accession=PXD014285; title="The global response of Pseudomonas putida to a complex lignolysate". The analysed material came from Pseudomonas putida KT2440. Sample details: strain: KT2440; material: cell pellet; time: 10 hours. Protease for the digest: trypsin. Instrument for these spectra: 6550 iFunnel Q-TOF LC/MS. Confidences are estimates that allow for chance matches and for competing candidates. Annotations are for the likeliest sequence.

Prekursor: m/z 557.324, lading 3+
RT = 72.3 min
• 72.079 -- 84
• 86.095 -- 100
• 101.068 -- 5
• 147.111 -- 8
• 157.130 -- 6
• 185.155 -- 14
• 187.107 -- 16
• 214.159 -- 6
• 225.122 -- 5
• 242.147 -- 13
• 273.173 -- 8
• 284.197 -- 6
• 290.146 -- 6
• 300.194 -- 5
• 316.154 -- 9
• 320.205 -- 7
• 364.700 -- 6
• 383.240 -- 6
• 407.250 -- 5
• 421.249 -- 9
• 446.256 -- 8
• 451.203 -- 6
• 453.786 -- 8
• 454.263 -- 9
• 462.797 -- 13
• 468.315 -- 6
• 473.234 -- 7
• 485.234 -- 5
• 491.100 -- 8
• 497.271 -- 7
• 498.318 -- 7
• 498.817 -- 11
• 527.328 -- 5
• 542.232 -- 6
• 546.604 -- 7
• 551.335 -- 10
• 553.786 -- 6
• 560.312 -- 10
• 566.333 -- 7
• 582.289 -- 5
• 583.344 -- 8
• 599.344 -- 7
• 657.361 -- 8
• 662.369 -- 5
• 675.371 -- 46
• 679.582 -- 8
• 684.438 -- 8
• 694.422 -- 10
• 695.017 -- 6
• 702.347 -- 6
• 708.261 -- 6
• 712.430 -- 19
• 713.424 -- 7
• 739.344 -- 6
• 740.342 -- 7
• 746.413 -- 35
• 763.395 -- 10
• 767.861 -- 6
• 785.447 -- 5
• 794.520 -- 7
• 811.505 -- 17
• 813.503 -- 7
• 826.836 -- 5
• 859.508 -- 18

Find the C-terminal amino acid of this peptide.
Lysine [K].

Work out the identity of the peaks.
72.08 [imm(V)], 86.10 [imm(L/I)], 147.11 [y1], 187.11 [b2], 284.20 [int VLA], 300.19 [b3], 364.70 [y8-H2O^2+], 421.25 [y9-H2O^2+], 446.26 [y4], 527.33 [y11-H2O^2+], 551.34 [precursor-H2O^3+], 599.34 [b6], 657.36 [y7-H2O], 675.37 [y7], 684.44 [a7], 694.42 [b7-H2O], 712.43 [b7], 746.41 [y8], 811.51 [b8], 859.51 [y9]

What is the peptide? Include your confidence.
VSLADLIVLAGTAAVEK [99%]

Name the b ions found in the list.
b2, b3, b6, b7 and b8.

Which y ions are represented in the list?
y1, y4, y7, y8 and y9.

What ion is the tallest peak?
The peak at m/z 86.095 comes from imm(L/I), that is, the immonium ion of leucine or isoleucine.